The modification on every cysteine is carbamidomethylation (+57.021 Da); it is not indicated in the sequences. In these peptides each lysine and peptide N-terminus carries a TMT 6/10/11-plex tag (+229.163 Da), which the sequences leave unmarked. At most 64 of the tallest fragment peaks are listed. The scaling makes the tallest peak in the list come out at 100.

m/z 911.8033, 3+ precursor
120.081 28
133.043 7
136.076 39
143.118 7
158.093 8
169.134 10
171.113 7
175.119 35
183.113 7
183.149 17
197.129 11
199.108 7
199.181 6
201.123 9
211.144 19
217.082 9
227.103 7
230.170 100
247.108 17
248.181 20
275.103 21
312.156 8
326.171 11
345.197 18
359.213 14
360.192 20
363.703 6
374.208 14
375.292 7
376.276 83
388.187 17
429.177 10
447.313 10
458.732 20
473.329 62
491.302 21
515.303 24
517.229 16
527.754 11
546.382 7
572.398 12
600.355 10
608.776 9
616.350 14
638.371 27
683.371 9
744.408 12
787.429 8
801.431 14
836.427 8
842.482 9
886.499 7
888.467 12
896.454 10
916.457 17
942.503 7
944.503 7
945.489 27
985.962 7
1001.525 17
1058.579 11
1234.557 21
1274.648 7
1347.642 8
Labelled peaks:
* 376.276 = y(1) +K
* 491.302 = y(2) +D
* 638.371 = y(3) +F
* 801.431 = y(4) +Y
* 888.467 = y(5) +S
* 945.489 = y(6) +G
* 1058.579 = y(7) +L
* 1274.648 = y(9) +SE
* 120.081 = F immonium
* 133.043 = C(cam) immonium
* 136.076 = Y immonium
* 230.170 = tag ion
Match: NGITQGDCSAIISELGSYFDK, fairly confident, 90%
Modified residues: only the fixed ones
Formula: C113[13C]8H191N27[15N]2O40S
Share of listed intensity explained: 36%
Backbone bonds with an ion: 8 of 20
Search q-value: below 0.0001
Stretches of unproven order: N1-I12, S13-E14

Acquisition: The sample comes from Synechococcus elongatus PCC 7942 = FACHB-805. Experimental condition: strain: PCC 7942. The peptides come from proteins digested with trypsin. Instrument | Q Exactive HF.